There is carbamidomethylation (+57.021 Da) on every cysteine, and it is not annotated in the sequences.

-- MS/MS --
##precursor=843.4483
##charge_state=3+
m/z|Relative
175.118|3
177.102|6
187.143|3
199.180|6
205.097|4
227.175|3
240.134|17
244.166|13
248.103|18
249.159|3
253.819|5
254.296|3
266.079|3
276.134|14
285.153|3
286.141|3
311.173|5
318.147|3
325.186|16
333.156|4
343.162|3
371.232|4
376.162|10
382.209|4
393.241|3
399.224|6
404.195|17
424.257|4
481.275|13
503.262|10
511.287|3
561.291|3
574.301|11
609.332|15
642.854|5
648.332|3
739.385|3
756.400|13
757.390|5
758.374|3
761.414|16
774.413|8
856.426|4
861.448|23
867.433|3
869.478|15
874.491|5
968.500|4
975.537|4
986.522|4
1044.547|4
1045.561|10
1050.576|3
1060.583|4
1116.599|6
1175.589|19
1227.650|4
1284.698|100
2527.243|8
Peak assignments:
internal-PAA	240.134
y_2+	244.166
b_2+	248.103
internal-FQ	276.134
internal-VQG	285.153
internal-PAAA	311.173
internal-QPV	325.186
b_3+	376.162
internal-PVQG	382.209
y_3+	404.195
internal-PAAAI	424.257
internal-PVQGV	481.275
y_4+	503.262
internal-PAAAIS	511.287
y_5+	574.301
internal-PVQGVQ	609.332
y_13++	642.854
y_7-H2O+	756.400
y_7-NH3+	757.390
y_7+	774.413
b_8+	856.426
y_8+	861.448
y_10+	1045.561
y_11+	1116.599
y_13+	1284.698
First choice: [+43.0058]-GFQPVQGVQFIPAAAISSLAVCPK
Conf.: probable, 85%
Close rivals: something unlisted (outside chance, 15%)
Formula: C115H182N30O32S | Error: -1.0 ppm | Intensity explained: 67% | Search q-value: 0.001 | Protein match: Lethal giant larvae homologue 2 domain-containing protein (NEMVEDRAFT_v1g85009, A7RKR7) | Precursor neutral mass: 2527.323 Da | Order not shown by the fragments: G1-F2, P4-V8, Q9-I11, P12-A13, A15-I16, S18-L19, P23-K24

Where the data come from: Derived from Nematostella vectensis. enzyme=trypsin. MS/MS acquired on Q Exactive. Charge deconvolution was applied to those fragments whose charge was readable.